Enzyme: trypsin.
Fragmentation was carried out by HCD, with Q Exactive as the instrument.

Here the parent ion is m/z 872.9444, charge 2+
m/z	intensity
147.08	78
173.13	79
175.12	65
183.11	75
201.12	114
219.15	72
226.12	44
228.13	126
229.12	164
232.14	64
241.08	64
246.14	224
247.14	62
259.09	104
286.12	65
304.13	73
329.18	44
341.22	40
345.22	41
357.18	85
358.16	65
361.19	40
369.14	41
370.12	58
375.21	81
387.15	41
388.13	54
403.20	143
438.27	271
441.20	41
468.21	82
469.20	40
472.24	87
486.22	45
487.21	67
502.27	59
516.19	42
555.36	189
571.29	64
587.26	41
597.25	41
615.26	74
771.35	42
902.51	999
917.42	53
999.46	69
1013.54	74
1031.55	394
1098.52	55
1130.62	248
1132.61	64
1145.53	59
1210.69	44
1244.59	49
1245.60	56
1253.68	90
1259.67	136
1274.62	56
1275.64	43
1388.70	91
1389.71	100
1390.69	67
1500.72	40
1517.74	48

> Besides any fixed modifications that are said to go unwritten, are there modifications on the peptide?
No, nothing to report.

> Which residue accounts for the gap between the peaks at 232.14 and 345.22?
They sit 113.08 apart, and that matches leucine or isoleucine (L/I) (residue mass 113.08).

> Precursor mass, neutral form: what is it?
Multiplying (m/z − 1.00728) by 2 gives a neutral mass of 1743.874 Da.

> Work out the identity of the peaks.
175.12: y(1) +R, 232.14: y(2) +G, 345.22: y(3) +L, 555.36: y(5) +PI, 902.51: y(8) +PSY, 1031.55: y(9) +E, 1130.62: y(10) +V, 1259.67: y(11) +E, 1388.70: y(12) +E, 1517.74: y(13) +E, 228.13: b(3) +GAV, 357.18: b(4) +E, 486.22: b(5) +E, 615.26: b(6) +E, 1013.54: y(9)-H2O, 1500.72: y(13)-NH3, 468.21: b(5)-H2O, 597.25: b(6)-H2O, 329.18: a(4), 201.12: internal-VE-CO, 229.12: internal-VE, 241.08: internal-EE-H2O, 259.09: internal-EE, 358.16: internal-VEE, 370.12: internal-EEE-H2O, 388.13: internal-EEE, 1389.71: y(12) isotope

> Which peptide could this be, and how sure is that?
GAVEEEVEPSYPILGR
How sure: 99%
Runners-up: none

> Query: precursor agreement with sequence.
Theoretical m/z = 872.9412, thus error = +3.6 ppm.